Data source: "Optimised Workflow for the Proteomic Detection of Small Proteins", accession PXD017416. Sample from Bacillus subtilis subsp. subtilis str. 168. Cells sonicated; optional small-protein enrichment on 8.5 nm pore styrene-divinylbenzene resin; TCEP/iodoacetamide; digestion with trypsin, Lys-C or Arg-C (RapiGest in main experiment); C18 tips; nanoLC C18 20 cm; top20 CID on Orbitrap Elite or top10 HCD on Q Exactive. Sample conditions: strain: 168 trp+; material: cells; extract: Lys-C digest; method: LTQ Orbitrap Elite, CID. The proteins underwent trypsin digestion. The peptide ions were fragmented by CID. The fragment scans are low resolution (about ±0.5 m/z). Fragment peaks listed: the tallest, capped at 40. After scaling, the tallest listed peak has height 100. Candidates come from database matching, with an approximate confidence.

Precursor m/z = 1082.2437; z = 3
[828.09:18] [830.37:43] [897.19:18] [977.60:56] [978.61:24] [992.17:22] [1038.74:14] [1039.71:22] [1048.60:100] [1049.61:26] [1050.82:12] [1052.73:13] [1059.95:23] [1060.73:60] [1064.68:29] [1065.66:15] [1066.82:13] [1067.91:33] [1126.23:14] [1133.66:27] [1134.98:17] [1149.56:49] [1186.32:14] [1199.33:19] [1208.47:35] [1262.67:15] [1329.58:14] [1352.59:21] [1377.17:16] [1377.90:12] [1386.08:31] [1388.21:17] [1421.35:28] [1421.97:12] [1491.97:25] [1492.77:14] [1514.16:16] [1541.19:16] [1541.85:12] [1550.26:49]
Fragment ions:
- y8, 830.37
- y9, 977.60
- y10, 1048.60
- y11, 1149.56
- y12, 1262.67
- y13, 1377.90
- y14, 1491.97
- b15²⁺, 828.09
- b18²⁺, 992.17
- b21²⁺, 1134.98
- b22²⁺, 1208.47
- b24²⁺, 1329.58
- b25²⁺, 1386.08
- b26²⁺, 1421.35
- b29²⁺, 1550.26
- b19-H2O²⁺, 1039.71
- b22-H2O²⁺, 1199.33
- y9 isotope, 978.61
- y10 isotope, 1049.61
- y14 isotope, 1492.77
Proposed peptide: LSGIEVNRK(+43.01)MLADLAVNDLTAFNQLADAAK
Estimated probability: 20%
Not ruled out: (+43.01)-LSGIEVNRKMLADLAVNDLTAFNQLADAAK (confidence 10%); other (confidence 70%)
Precursor neutral mass: 3243.709 Da